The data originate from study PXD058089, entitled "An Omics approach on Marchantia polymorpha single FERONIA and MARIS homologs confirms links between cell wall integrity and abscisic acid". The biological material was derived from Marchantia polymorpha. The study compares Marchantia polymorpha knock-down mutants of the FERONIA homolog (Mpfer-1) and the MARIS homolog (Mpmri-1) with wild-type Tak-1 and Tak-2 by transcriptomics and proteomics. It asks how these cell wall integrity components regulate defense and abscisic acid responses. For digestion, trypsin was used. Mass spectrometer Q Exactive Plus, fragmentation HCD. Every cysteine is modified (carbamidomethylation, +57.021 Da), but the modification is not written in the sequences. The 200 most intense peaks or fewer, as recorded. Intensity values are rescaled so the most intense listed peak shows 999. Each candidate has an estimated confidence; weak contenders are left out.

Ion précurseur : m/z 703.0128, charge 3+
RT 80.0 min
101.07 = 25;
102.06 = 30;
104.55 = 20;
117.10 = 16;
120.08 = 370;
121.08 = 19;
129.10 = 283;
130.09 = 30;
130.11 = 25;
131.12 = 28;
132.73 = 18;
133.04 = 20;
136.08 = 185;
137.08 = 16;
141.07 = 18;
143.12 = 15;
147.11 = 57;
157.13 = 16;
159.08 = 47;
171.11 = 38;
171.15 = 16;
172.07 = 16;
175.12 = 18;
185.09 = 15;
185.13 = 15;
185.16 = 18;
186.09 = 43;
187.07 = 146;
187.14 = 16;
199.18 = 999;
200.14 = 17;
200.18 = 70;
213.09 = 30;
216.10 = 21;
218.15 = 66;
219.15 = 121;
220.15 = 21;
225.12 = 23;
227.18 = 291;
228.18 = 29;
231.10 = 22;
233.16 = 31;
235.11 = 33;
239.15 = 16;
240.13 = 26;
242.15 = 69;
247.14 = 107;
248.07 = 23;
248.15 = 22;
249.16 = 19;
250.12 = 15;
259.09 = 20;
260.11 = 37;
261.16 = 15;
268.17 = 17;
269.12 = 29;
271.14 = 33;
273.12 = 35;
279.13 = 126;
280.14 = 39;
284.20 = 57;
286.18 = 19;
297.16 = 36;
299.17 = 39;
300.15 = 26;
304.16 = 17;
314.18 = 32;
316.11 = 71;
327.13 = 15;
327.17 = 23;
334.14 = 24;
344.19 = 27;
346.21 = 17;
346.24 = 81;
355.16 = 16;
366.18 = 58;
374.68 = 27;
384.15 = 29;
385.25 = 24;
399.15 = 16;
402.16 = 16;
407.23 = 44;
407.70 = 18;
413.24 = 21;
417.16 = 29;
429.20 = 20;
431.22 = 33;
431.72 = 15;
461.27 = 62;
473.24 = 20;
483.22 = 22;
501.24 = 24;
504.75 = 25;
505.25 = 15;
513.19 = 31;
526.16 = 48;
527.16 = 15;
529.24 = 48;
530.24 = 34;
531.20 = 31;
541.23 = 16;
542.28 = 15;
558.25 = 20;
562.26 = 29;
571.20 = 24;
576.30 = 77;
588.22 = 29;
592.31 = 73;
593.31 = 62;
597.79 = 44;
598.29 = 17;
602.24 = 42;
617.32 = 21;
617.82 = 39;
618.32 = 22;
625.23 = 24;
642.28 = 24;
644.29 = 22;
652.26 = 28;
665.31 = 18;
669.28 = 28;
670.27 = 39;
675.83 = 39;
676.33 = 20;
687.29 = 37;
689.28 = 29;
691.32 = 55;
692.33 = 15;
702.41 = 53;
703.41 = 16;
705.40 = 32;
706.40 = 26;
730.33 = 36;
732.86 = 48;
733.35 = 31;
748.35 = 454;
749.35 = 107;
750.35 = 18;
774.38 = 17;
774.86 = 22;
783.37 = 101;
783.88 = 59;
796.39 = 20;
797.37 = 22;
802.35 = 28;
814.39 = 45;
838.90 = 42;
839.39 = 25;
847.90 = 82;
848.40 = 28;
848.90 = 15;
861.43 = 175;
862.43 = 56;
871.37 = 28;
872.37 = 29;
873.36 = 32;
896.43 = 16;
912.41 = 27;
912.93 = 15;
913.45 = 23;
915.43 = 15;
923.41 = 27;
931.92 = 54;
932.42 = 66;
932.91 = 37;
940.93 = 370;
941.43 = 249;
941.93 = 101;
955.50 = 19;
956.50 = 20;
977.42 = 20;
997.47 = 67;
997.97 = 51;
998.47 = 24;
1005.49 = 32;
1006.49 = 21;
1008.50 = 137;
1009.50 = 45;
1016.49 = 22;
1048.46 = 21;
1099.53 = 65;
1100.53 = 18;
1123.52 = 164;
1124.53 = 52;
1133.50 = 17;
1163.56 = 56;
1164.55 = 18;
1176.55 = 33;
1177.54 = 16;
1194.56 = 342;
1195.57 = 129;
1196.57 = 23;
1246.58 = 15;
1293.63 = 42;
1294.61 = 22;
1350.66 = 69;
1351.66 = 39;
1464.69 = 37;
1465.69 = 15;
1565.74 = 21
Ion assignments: 147.11 is y1 +K; 218.15 is y2 +A; 346.24 is y3 +K; 461.27 is y4 +D; 576.30 is y5 +D; 691.32 is y6 +D; 748.35 is y7 +G; 374.68 is y7²⁺; 861.43 is y8 +L; 431.22 is y8²⁺; 1008.50 is y9 +F; 504.75 is y9²⁺; 1123.52 is y10 +D; 562.26 is y10²⁺; 1194.56 is y11 +A; 597.79 is y11²⁺; 1293.63 is y12 +V; 1350.66 is y13 +G; 675.83 is y13²⁺; 1464.69 is y14 +N; 732.86 is y14²⁺; 1565.74 is y15 +T; 783.37 is y15²⁺; 847.90 is y16²⁺ +E; 912.41 is y17²⁺ +E; 940.93 is y18²⁺ +G; 997.47 is y19²⁺ +L; 665.31 is y19³⁺; 227.18 is b2 +LL; 284.20 is b3 +G; 413.24 is b4 +E; 542.28 is b5 +E; 814.39 is b8 +TNG; 1099.53 is b11 +VAD; 129.10 is y1-H2O; 130.09 is y1-NH3; 200.14 is y2-H2O; 730.33 is y7-H2O; 1176.55 is y11-H2O; 774.38 is y15-H2O²⁺; 774.86 is y15-NH3²⁺; 838.90 is y16-H2O²⁺; 839.39 is y16-NH3²⁺; 931.92 is y18-H2O²⁺; 796.39 is b8-H2O; 797.37 is b8-NH3; 896.43 is b9-NH3; 199.18 is a2; 385.25 is a4; 143.12 is int LG-CO; 159.08 is int GE-CO; 171.11 is int LG; 172.07 is int NG; 187.07 is int GE; 213.09 is int ET-H2O; 216.10 is int TN; 231.10 is int ET; 233.16 is int FL-CO; 259.09 is int EE; 261.16 is int FL; 271.14 is int NGV; 273.12 is int TNG; 300.15 is int LGE; 316.11 is int GEE; 334.14 is int ADF; 402.16 is int ETNG; 417.16 is int GEET; 429.20 is int LGEE; 102.06 is immonium E; 120.08 is immonium F; 121.08 is immonium F isotope; 130.11 is y1-H2O isotope; 200.18 is a2 isotope; 228.18 is b2 isotope; 431.72 is y8²⁺ isotope; 505.25 is y9²⁺ isotope; 692.33 is y6 isotope; 733.35 is y14²⁺ isotope; 749.35 is y7 isotope; 750.35 is y7 2nd isotope; 783.88 is y15²⁺ isotope; 848.40 is y16²⁺ isotope; 848.90 is y16²⁺ 2nd isotope; 862.43 is y8 isotope; 932.42 is y18-H2O²⁺ isotope; 932.91 is y18-H2O²⁺ 2nd isotope; 941.43 is y18²⁺ isotope; 941.93 is y18²⁺ 2nd isotope; 997.97 is y19²⁺ isotope; 998.47 is y19²⁺ 2nd isotope; 1009.50 is y9 isotope; 1100.53 is b11 isotope; 1124.53 is y10 isotope; 1195.57 is y11 isotope; 1196.57 is y11 2nd isotope; 1351.66 is y13 isotope; 1465.69 is y14 isotope
Candidate: LLGEETNGVADFLGDDDKAK (prob. 0.99)
PTMs: none
Chemical formula: C90H143N23O35
Calculated mass: 2106.0117 Da
Precursor mass error: +2.3 ppm
Share of listed intensity explained: 70%
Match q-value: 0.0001
Order taken from the database: none